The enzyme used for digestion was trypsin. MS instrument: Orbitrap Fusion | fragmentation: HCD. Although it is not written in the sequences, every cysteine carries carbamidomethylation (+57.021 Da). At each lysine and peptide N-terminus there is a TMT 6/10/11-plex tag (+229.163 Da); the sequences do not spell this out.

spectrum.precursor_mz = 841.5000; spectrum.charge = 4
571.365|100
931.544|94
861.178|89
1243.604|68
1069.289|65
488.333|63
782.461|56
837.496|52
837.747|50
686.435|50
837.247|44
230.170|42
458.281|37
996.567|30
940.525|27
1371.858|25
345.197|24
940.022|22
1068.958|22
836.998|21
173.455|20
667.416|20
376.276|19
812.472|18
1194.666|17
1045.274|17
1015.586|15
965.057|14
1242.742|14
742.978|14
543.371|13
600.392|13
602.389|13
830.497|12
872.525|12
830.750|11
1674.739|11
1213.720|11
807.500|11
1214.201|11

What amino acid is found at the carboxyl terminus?
Lysine, written K.

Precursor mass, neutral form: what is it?
M = (m/z − 1.00728) × 4 = 3361.971 Da.

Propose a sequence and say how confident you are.
DLLPNPPKTWEEIPALDKELK [near certain]

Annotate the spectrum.
| m/z | ion |
|---|---|
| 571.365 | b3 |
| 931.544 | y18(3+) |
| 861.178 | y16(3+) |
| 488.333 | y4(2+) |
| 782.461 | b5 |
| 837.496 | p-NH3(4+) 13C |
| 837.747 | p-NH3(4+) 13C2 |
| 686.435 | y8(2+) |
| 837.247 | p-NH3(4+) |
| 230.170 | whole tag |
| 458.281 | b2 |
| 996.567 | b13(2+) |
| 940.525 | b12(2+) 13C |
| 1371.858 | y8 |
| 345.197 | b1 |
| 940.022 | b12(2+) |
| 836.998 | p-H2O(4+) |
| 667.416 | b8(2+) |
| 376.276 | y1 |
| 1194.666 | b17(2+) |
| 1015.586 | y13(2+) |
| 965.057 | y12(2+) |
| 1242.742 | y15(2+) |
| 742.978 | y9(2+) |
| 543.371 | a3 |
| 600.392 | y3-H2O |
| 602.389 | y6(2+) |
| 807.500 | y10(2+) |

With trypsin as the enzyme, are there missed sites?
After K8 and K18; 2 in total.

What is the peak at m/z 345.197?
At m/z 345.197 the ion is b1, which denotes the first residue (D), charge 1+.

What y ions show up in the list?
y1, y4, y6, y8, y9, y10, y12, y13, y15, y16 and y18.